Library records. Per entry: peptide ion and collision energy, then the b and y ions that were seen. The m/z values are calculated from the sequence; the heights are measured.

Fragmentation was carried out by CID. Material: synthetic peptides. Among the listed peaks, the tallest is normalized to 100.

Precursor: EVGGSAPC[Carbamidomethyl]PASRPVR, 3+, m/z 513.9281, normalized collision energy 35
-----
[175.119, 2] = y1
[186.124, 1] = y3 2+
[229.118, 7] = b2
[264.174, 1] = y4 2+
[274.187, 1] = y2
[286.140, 1] = b3
[307.690, 1] = y5 2+
[343.161, 1] = b4
[343.209, 1] = y6 2+
[371.240, 4] = y3
[391.735, 12] = y7 2+
[430.193, 2] = b5
[471.751, 9] = y8 2+
[501.230, 8] = b6
[520.277, 100] = y9 2+
[527.341, 1] = y4
[555.795, 53] = y10 2+
[585.272, 1] = b12 2+
[598.283, 1] = b7
[599.311, 21] = y11 2+
[614.373, 1] = y5
[627.822, 9] = y12 2+
[633.798, 1] = b13 2+
[656.333, 92] = y13 2+
[683.333, 1] = b14 2+
[685.410, 4] = y6
[705.867, 8] = y14 2+
[758.314, 1] = b8
[782.463, 4] = y7
[855.367, 1] = b9
[926.404, 1] = b10
[942.494, 1] = y8
[1013.436, 1] = b11
[1110.584, 1] = y10
-----

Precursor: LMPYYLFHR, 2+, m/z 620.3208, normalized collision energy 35
-----
[175.119, 1] = y1
[245.132, 2] = b2
[312.178, 1] = y2
[342.185, 1] = b3
[368.200, 1] = y5 2+
[449.732, 1] = y6 2+
[459.246, 3] = y3
[498.259, 100] = y7 2+
[505.248, 1] = b4
[533.265, 1] = b8 2+
[563.779, 3] = y8 2+
[572.330, 2] = y4
[668.311, 1] = b5
[735.394, 4] = y5
[781.395, 1] = b6
[898.457, 1] = y6
[928.464, 1] = b7
[995.510, 16] = y7
[1065.523, 1] = b8
-----

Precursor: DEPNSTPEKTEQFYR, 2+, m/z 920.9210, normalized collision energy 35
-----
[338.182, 1] = y2
[342.130, 1] = b3
[456.173, 2] = b4
[485.251, 3] = y3
[486.251, 2] = y7 2+
[543.205, 1] = b5
[550.249, 1] = b10 2+
[599.299, 5] = y9 2+
[613.309, 6] = y4
[644.252, 4] = b6
[649.822, 1] = y10 2+
[678.799, 1] = b12 2+
[693.338, 5] = y11 2+
[741.305, 2] = b7
[742.352, 6] = y5
[750.360, 3] = y12 2+
[752.334, 1] = b13 2+
[798.886, 100] = y13 2+
[843.400, 10] = y6
[863.408, 44] = y14 2+
[870.348, 1] = b8
[971.495, 7] = y7
[998.443, 1] = b9
[1099.490, 1] = b10
[1100.537, 2] = y8
[1197.590, 64] = y9
[1228.533, 2] = b11
[1298.638, 8] = y10
[1356.591, 1] = b12
[1385.670, 3] = y11
[1499.713, 1] = y12
[1596.765, 1] = y13
[1666.723, 1] = b14
-----

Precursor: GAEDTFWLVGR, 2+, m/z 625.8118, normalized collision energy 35
-----
[175.119, 1] = y1
[232.140, 90] = y2
[258.108, 4] = b3
[331.209, 69] = y3
[373.135, 12] = b4
[389.224, 1] = y6 2+
[444.293, 89] = y4
[474.183, 33] = b5
[497.261, 1] = y8 2+
[561.783, 25] = y9 2+
[597.301, 23] = y10 2+
[630.372, 27] = y5
[777.441, 59] = y6
[807.331, 44] = b7
[878.488, 21] = y7
[920.415, 53] = b8
[993.515, 24] = y8
[1019.483, 100] = b9
[1076.505, 12] = b10
[1122.558, 3] = y9
[1193.595, 1] = y10
-----

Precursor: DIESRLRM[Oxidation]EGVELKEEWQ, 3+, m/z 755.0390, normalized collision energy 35
-----
[229.118, 1] = b2
[301.151, 1] = b5 2+
[333.156, 14] = y2
[358.161, 1] = b3
[360.172, 1] = y5 2+
[416.714, 1] = y6 2+
[435.743, 6] = b7 2+
[445.193, 3] = b4
[462.198, 1] = y3
[481.235, 1] = y7 2+
[509.261, 2] = b8 2+
[530.769, 1] = y8 2+
[573.782, 18] = b9 2+
[591.241, 3] = y4
[601.294, 8] = b5
[602.293, 6] = b10 2+
[651.827, 13] = b11 2+
[697.319, 92] = y11 2+
[714.378, 6] = b6
[719.336, 15] = y5
[772.891, 52] = b13 2+
[775.369, 3] = y12 2+
[832.420, 15] = y6
[836.938, 54] = b14 2+
[870.479, 8] = b7
[901.459, 30] = b15 2+
[909.962, 5] = y14 2+
[953.478, 12] = y15 2+
[961.463, 8] = y7
[965.981, 100] = b16 2+
[1017.999, 10] = y16 2+
[1059.020, 89] = b17 2+
[1060.531, 16] = y8
[1074.541, 1] = y17 2+
[1117.552, 7] = y9
[1146.557, 1] = b9
[1203.579, 1] = b10
[1246.595, 1] = y10
[1302.647, 1] = b11
[1393.630, 1] = y11
[1431.690, 1] = b12
[1544.774, 1] = b13
[1672.869, 1] = b14
-----

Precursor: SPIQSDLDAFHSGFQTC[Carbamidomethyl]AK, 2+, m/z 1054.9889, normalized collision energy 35
-----
[298.176, 1] = b3
[378.181, 6] = y3
[426.235, 10] = b4
[479.228, 14] = y4
[513.267, 5] = b5
[518.237, 2] = y9 2+
[607.287, 9] = y5
[627.290, 3] = y11 2+
[628.294, 19] = b6
[649.804, 2] = b12 2+
[678.315, 1] = b13 2+
[684.804, 1] = y12 2+
[741.346, 12] = y13 2+
[741.378, 12] = b7
[751.849, 2] = b14 2+
[754.355, 6] = y6
[811.377, 38] = y7
[815.878, 2] = b15 2+
[842.375, 11] = y15 2+
[856.405, 35] = b8
[866.402, 3] = b16 2+
[898.409, 100] = y8
[927.442, 13] = b9
[946.418, 4] = b17 2+
[1011.473, 13] = y18 2+
[1035.468, 85] = y9
[1074.510, 12] = b10
[1182.536, 50] = y10
[1211.569, 46] = b11
[1253.573, 83] = y11
[1298.601, 23] = b12
[1355.623, 7] = b13
[1368.600, 40] = y12
[1481.684, 34] = y13
[1502.691, 16] = b14
[1596.711, 16] = y14
[1630.750, 15] = b15
[1683.743, 29] = y15
[1731.797, 8] = b16
[1811.802, 6] = y16
[1891.828, 2] = b17
[1924.886, 2] = y17
[1962.865, 2] = b18
-----

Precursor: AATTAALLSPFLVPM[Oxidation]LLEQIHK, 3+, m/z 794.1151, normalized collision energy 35
-----
[244.129, 1] = b3
[284.172, 1] = y2
[345.177, 1] = b4
[384.224, 1] = y6 2+
[397.256, 1] = y3
[416.214, 3] = b5
[487.251, 4] = b6
[514.284, 1] = y8 2+
[525.314, 1] = y4
[562.810, 3] = y9 2+
[600.335, 8] = b7
[612.344, 3] = y10 2+
[654.357, 2] = y5
[713.419, 16] = b8
[742.421, 4] = y12 2+
[767.441, 3] = y6
[800.451, 2] = b9
[834.463, 100] = y14 2+
[880.525, 1] = y7
[891.005, 66] = y15 2+
[897.504, 2] = b10
[947.547, 33] = y16 2+
[983.066, 54] = y17 2+
[1018.584, 13] = y18 2+
[1027.560, 1] = y8
[1044.572, 1] = b11
[1069.108, 11] = y19 2+
[1117.616, 3] = b21 2+
[1119.632, 2] = y20 2+
[1124.613, 13] = y9
[1157.656, 1] = b12
[1223.682, 1] = y10
[1256.725, 1] = b13
[1336.766, 1] = y11
[1353.778, 1] = b14
[1483.834, 1] = y12
[1580.887, 1] = y13
-----

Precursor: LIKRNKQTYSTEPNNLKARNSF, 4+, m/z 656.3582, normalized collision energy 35
-----
[227.175, 2] = b2
[253.118, 1] = y2
[279.164, 1] = y7 3+
[313.211, 1] = b5 2+
[328.210, 1] = b8 3+
[355.193, 1] = y9 3+
[355.270, 1] = b3
[367.161, 1] = y3
[377.258, 19] = b6 2+
[418.243, 7] = y7 2+
[441.288, 17] = b7 2+
[464.241, 1] = y12 3+
[475.264, 9] = y8 2+
[488.272, 3] = b12 3+
[491.811, 21] = b8 2+
[493.251, 3] = y13 3+
[511.371, 2] = b4
[520.623, 1] = b13 3+
[523.262, 7] = y4
[532.286, 2] = y9 2+
[558.637, 4] = b14 3+
[573.343, 51] = b9 2+
[580.812, 100] = y10 2+
[581.288, 100] = y15 3+
[594.299, 50] = y5
[596.651, 13] = b15 3+
[616.859, 16] = b10 2+
[625.414, 12] = b5
[634.346, 15] = b16 3+
[645.333, 22] = y11 2+
[666.673, 1] = y17 3+
[667.383, 5] = b11 2+
[677.044, 1] = b17 3+
[695.857, 26] = y12 2+
[704.687, 4] = y18 3+
[722.394, 60] = y6
[731.904, 100] = b12 2+
[739.373, 72] = y13 2+
[752.757, 2] = b19 3+
[753.509, 17] = b6
[756.721, 14] = y19 3+
[780.431, 3] = b13 2+
[790.772, 1] = b20 3+
[820.905, 47] = y14 2+
[835.478, 8] = y7
[837.452, 37] = b14 2+
[871.429, 49] = y15 2+
[881.568, 4] = b7
[894.474, 39] = b15 2+
[935.458, 9] = y16 2+
[949.521, 5] = y8
[951.016, 25] = b16 2+
[982.616, 1] = b8
[999.506, 1] = y17 2+
[1015.063, 1] = b17 2+
[1056.527, 1] = y18 2+
[1063.564, 1] = y9
[1128.632, 1] = b19 2+
[1134.578, 1] = y19 2+
[1145.679, 1] = b9
[1160.617, 9] = y10
[1289.660, 1] = y11
[1333.759, 1] = b11
[1462.801, 1] = b12
-----